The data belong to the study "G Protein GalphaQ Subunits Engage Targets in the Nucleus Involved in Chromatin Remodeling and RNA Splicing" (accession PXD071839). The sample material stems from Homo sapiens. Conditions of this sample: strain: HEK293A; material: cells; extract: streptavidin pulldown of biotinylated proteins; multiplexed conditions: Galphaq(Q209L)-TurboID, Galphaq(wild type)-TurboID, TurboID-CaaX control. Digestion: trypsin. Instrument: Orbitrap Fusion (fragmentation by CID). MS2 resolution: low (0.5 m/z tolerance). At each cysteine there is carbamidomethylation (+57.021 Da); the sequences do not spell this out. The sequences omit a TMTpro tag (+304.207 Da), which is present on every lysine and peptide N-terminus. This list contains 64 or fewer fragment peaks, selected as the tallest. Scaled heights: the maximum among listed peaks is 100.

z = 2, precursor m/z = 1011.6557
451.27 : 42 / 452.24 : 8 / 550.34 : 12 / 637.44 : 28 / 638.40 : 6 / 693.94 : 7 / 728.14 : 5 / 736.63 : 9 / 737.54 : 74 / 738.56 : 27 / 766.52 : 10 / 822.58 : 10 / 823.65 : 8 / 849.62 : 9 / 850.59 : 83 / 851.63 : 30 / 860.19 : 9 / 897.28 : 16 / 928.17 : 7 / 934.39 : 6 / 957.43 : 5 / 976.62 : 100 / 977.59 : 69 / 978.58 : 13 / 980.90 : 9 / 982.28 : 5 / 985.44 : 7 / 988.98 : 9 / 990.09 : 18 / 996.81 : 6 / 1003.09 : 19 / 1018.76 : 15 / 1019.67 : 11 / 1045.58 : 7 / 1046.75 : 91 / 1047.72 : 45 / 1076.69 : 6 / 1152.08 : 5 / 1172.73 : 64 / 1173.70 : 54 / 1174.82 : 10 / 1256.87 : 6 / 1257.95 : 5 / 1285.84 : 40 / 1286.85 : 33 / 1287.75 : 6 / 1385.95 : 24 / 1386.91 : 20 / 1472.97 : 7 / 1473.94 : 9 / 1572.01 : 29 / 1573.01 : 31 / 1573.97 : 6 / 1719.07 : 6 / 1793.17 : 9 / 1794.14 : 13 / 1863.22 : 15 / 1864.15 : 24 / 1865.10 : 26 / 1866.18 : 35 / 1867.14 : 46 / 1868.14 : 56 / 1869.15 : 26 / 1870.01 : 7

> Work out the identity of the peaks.
- 451.27: y1+ +K
- 550.34: y2+ +V
- 637.44: y3+ +S
- 766.52: y4+ +E
- 976.62: y6+ +PL
- 1172.73: y8+ +PV
- 1285.84: y9+ +L
- 737.54: b1+ +K
- 850.59: b2+ +L
- 1046.75: b4+ +PV
- 1256.87: b6+ +PL
- 1385.95: b7+ +E
- 1472.97: b8+ +S
- 1572.01: b9+ +V
- 822.58: a2+
- 1018.76: a4+
- 452.24: y1+ isotope
- 638.40: y3+ isotope
- 738.56: b1+ isotope
- 851.63: b2+ isotope
- 977.59: y6+ isotope
- 1047.72: b4+ isotope
- 1173.70: y8+ isotope
- 1257.95: b6+ isotope
- 1286.85: y9+ isotope
- 1386.91: b7+ isotope
- 1573.01: b9+ isotope

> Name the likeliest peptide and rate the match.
{"KLPVPLESVK": 0.99}

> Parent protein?
RANBP2-like and GRIP domain-containing protein 1 (RGPD1, P0DJD0), residues 725 to 734; number of other genes with the same peptide: 6.